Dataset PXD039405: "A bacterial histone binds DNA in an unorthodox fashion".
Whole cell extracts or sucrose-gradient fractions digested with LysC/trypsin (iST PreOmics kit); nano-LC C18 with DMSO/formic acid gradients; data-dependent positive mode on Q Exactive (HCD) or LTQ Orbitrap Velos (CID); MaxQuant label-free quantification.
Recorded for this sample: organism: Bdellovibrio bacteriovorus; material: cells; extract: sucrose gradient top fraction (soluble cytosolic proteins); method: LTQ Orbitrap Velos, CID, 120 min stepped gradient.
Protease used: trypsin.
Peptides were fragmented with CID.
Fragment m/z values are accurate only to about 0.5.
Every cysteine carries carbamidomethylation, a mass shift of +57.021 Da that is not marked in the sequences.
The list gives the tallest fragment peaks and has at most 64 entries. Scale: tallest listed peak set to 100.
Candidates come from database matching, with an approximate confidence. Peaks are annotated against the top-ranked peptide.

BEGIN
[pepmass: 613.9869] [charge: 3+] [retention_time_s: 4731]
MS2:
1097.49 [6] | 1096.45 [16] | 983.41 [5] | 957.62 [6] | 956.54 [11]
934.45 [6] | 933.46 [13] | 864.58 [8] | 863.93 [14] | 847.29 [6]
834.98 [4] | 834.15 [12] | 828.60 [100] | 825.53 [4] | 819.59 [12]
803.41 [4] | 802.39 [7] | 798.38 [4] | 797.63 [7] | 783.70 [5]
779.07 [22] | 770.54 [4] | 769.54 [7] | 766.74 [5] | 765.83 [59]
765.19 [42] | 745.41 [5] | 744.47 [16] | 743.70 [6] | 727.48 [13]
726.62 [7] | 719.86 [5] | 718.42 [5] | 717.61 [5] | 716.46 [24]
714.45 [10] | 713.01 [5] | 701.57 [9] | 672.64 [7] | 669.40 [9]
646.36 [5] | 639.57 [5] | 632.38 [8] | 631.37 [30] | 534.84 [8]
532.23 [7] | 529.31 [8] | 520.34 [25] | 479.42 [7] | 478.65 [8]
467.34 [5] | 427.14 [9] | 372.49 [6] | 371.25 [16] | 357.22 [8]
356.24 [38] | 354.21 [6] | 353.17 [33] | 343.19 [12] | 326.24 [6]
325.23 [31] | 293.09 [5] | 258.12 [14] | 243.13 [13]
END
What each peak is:
y16^2	828.60
y6	631.37
y15^2	779.07
b11	1096.45
y7	744.47
y17^2	863.93
y7-NH3	727.48
y16-H2O^2	819.59
y14^2	714.45
b13^2	669.40
y6+i	632.38
b11+i	1097.49
b14^2	713.01
y7+i	745.41
Peptide candidates:
1. IAVEGHTDSDAIQSGLVK, probability 0.99
PTMs: none; Elemental formula: C78H130N22O29; Calculated mass: 1838.9374 Da; Precursor mass error: +0.8 ppm; Share of listed intensity explained: 32%; Bond coverage: 8 of 17; Protein's organism: Bdellovibrio bacteriovorus; Precursor neutral mass: 1838.939 Da